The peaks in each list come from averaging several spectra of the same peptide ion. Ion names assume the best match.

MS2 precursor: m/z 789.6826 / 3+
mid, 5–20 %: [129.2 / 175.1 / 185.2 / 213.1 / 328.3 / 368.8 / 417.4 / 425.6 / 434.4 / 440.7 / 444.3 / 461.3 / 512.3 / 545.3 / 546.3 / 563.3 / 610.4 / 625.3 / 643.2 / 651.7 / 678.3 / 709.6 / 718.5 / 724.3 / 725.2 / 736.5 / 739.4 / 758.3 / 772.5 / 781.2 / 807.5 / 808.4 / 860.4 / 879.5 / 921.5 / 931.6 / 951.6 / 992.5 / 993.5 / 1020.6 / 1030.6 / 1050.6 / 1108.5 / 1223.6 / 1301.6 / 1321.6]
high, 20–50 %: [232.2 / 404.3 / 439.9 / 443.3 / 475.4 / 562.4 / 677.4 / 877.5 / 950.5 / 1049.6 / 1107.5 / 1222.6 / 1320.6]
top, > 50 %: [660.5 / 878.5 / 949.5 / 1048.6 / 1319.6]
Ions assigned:
175.1: y1 +R
232.2: y2 +G
434.4: y4 +SD
562.4: y5 +Q
677.4: y6 +D
877.5: y8 +SI
992.5: y9 +D
1107.5: y10 +D
1222.6: y11 +D
1319.6: y12 +P
660.5: y12²⁺
781.2: y15²⁺ +AAV
368.8: b7²⁺
807.5: b8 +A
404.3: b8²⁺
878.5: b9 +A
439.9: b9²⁺
949.5: b10 +A
475.4: b10²⁺
1048.6: b11 +V
545.3: y5-NH3
1301.6: y12-H2O
1030.6: b11-H2O
921.5: a10
736.5: b7 or y14-H2O²⁺
563.3: y5 isotope
678.3: y6 isotope
808.4: b8 isotope
879.5: b9 isotope
950.5: b10 isotope
993.5: y9 isotope
1049.6: b11 isotope
1108.5: y10 isotope
1223.6: y11 isotope
1320.6: y12 isotope
Peptide: PLESHGDAAAVPDDDSIDQSDGR
How sure: 99%
Molecular formula: C95H147N29O42 | Theoretical neutral mass: 2366.0258 Da | Cleavages seen: 14 of 22

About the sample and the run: Sample organism: Zea mays. Peptides were fragmented with HCD. Fragments were measured at unit resolution, so match them within 0.5 m/z.